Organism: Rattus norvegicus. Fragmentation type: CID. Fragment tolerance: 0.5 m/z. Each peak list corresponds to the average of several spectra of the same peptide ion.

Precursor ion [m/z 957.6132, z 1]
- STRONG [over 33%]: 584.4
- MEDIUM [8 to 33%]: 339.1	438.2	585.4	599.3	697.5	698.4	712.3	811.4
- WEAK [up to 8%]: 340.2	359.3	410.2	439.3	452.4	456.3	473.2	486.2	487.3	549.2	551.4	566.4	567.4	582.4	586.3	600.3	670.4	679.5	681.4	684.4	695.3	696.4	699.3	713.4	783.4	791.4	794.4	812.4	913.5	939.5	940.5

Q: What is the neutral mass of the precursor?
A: Evaluating 1 × (m/z − 1.00728) gives 956.606 Da.

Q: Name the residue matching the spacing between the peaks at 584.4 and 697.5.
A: Difference 113.1, in line with leucine or isoleucine (L/I) (residue mass 113.1).

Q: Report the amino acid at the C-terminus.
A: Lysine (K).

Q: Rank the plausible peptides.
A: FIIPQIVK
Match probability: 99%

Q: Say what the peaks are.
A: y5 = 584.4, y5 isotope = 585.4, b6 = 712.3, b7 = 811.4, y6 = 697.5, b5 = 599.3, b7 isotope = 812.4, b6 isotope = 713.4, b5 isotope = 600.3

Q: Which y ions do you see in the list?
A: y5 and y6.